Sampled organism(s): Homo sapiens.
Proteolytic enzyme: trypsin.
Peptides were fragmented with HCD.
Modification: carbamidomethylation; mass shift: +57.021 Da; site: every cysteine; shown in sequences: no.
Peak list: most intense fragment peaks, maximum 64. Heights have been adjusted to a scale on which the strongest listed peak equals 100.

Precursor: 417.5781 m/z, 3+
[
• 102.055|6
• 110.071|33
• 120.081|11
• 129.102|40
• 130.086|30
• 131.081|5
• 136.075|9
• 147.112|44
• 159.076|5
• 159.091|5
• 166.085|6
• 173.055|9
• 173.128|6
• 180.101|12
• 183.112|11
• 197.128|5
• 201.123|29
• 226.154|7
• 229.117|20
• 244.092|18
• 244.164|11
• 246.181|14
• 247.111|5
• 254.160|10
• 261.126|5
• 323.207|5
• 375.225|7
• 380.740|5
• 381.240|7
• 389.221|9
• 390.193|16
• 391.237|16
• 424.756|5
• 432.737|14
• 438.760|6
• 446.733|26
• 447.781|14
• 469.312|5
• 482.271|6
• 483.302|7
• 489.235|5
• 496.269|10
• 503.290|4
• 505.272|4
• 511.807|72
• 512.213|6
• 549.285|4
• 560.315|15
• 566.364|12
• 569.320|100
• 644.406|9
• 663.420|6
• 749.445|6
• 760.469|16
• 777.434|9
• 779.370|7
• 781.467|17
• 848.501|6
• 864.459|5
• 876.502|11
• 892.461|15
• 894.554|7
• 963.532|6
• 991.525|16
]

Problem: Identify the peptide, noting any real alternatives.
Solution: IDGALHRELVK (almost certain, 99%)

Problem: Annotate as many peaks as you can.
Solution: 147.112 y1, 246.181 y2, 644.406 y5, 781.467 y6, 391.237 y6 2+, 894.554 y7, 447.781 y7 2+, 483.302 y8 2+, 511.807 y9 2+, 569.320 y10 2+, 229.117 b2, 892.461 b8, 446.733 b8 2+, 129.102 y1-H2O, 130.086 y1-NH3, 503.290 y9-NH3 2+, 560.315 y10-H2O 2+, 201.123 a2, 173.055 int(DG), 244.092 int(DGA), 102.055 imm. E, 110.071 imm. H

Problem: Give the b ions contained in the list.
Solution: b2 and b8.

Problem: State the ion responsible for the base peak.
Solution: The m/z 569.320 peak is y10 2+, meaning the last 10 residues (DGALHRELVK), charge 2+.

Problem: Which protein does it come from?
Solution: tRNA methyltransferase 10 homolog C (TRMT10C, Q7L0Y3), residues 250 to 260.

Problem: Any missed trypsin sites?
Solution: 1 left uncut: after R7.